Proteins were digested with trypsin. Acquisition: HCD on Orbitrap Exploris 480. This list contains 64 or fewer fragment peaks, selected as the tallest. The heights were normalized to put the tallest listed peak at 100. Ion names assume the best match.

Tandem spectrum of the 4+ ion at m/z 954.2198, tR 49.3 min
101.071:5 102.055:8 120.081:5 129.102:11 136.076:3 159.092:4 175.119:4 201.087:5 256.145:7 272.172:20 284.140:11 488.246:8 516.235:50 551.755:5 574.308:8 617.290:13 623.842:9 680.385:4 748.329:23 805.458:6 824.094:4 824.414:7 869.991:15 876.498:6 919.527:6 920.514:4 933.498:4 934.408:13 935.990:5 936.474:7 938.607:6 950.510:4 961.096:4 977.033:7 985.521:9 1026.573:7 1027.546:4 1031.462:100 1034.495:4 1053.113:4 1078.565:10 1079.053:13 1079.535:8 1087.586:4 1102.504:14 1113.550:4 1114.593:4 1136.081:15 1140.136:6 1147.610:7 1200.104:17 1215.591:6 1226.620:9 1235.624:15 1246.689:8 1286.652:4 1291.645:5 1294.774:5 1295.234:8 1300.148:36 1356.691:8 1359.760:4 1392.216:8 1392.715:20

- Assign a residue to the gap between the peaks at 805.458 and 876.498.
  The residue mass of alanine (A) is 71.037, which matches the gap of 71.040.

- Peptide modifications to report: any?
  Nope.

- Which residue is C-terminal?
  R, arginine.

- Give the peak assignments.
  175.119  y1 +R
272.172  y2 +P
488.246  y4 +SE
617.290  y5 +E
748.329  y6 +M
934.408  y7 +W
1031.462  y8 +P
516.235  y8 2+
1102.504  y9 +A
551.755  y9 2+
1215.591  y10 +L
805.458  b7
876.498  b8 +A
1147.610  b11 +GVD
574.308  b11 2+
1246.689  b12 +V
623.842  b12 2+
1359.760  b13 +I
680.385  b13 2+
935.990  b18 2+
985.521  b19 2+ +V
1078.565  b20 2+ +W
1136.081  b21 2+ +D
1200.104  b22 2+ +Q
1235.624  b23 2+ +A
824.094  b23 3+
1300.148  b24 2+ +E
1356.691  b25 2+ +L
1392.216  b26 2+ +A
1226.620  b23-H2O 2+
1291.645  b24-NH3 2+
201.087  int. AE
256.145  int. PW-CO
284.140  int. PW
101.071  imm. Q
102.055  imm. E
159.092  imm. W
1392.715  b26 2+ 13C

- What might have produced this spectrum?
  LAQELLHAGVDVITTGDHVWDQAELAPWMESEPR
Confidence: 99%